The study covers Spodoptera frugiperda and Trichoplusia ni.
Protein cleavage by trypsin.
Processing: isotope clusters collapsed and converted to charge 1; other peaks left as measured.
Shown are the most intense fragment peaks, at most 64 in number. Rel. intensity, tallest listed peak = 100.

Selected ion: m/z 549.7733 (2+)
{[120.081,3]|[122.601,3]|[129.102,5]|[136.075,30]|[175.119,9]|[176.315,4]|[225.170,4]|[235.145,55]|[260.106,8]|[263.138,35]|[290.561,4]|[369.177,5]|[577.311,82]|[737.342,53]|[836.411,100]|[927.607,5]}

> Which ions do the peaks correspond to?
mz,ion
175.12,y(1)
577.31,y(5)
737.34,y(6)
369.18,y(6)²⁺
836.41,y(7)
263.14,b(2)
235.15,a(2)
260.11,internal VC[Carbamidomethyl]
136.08,Y immonium

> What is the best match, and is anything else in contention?
YVVC[Carbamidomethyl]PAYAR, near certain, 98%

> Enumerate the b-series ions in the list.
b2.

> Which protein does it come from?
RNA helicase (LOC118271363, A0A9R0DR82, Spodoptera frugiperda), residues 227 to 235 (shared; other genes: 2).